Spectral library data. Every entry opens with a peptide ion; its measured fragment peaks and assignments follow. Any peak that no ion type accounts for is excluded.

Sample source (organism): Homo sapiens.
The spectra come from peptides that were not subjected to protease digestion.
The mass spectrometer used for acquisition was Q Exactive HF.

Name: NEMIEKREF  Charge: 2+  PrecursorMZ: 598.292
1195.579  10000 precursor,
952.494  7808 y7,
821.453  3533 y6,
708.369  3484 y5,
244.093  2301 b2,
579.327  1820 y4,
375.134  1633 b3,
1081.537  1368 y8,
216.099  1315 a2,
1063.525  883 y8-H2O,
226.083  674 b2-H2O,
104.053  555 M immonium,
86.097  478 L/I immonium,
451.230  475 y3,
102.056  391 E immonium,
87.056  279 a1,
120.081  276 F immonium,
804.427  203 y6-NH3,
166.087  194 y1,
358.107  175 b3-NH3,
515.756  173 b8++,
411.230  173 y6++,
84.045  171 E-H2O immonium,
562.301  160 y4-NH3,
84.081  113 K-NH3 immonium
Match confidence: 99%

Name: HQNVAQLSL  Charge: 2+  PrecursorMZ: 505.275
86.097  10000 L/I immonium,
219.134  6445 y2,
678.332  6338 b6,
550.274  4915 b5,
479.236  3054 b4,
101.071  2417 Q immonium,
132.102  1996 y1,
84.045  1873 Q-NH3 immonium,
201.124  1771 y2-H2O,
266.126  1256 b2,
72.082  1148 V immonium,
791.417  941 b7,
200.103  626 int. AQ,
451.242  514 a4,
380.168  493 b3,
339.669  384 b6++,
249.098  378 b2-NH3,
342.179  319 int. QNV
Match confidence: 99%

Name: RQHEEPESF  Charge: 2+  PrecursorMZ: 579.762
680.312  10000 b5,
906.408  3594 b7,
253.119  2435 y2,
227.103  2421 int. EP,
551.269  2323 b4,
652.317  2252 a5,
314.135  2203 int. PES,
166.087  2184 y1,
479.214  2070 y4,
878.409  1448 a7,
120.081  1381 F immonium,
199.108  1168 int. EP-CO,
422.225  1165 b3,
777.363  1097 b6,
461.205  665 y4-H2O,
84.045  564 E-H2O immonium,
296.124  548 int. PES-H2O,
110.072  478 H immonium,
285.167  451 b2,
235.108  426 y2-H2O,
340.659  408 b5++,
663.287  391 b5-NH3,
102.055  382 E immonium,
209.092  357 int. EP-H2O,
497.225  336 b8++,
394.230  269 a3,
488.216  262 b8-H2O++,
268.141  245 b2-NH3,
276.138  221 b4++,
523.272  194 a4
Match confidence: 99%

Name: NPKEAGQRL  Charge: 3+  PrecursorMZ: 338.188
86.097  10000 L/I immonium,
473.284  9799 y4,
416.262  8008 y3,
673.361  7224 y6,
84.081  5267 K-NH3 immonium,
288.202  4872 y2,
456.257  4058 y4-NH3,
544.319  3446 y5,
399.235  3345 y3-NH3,
323.172  1898 b3-NH3,
132.102  1749 y1,
449.758  1743 y8++,
195.077  1694 b2-NH3,
101.071  1359 Q immonium,
527.289  1349 y5-NH3
Match confidence: 99%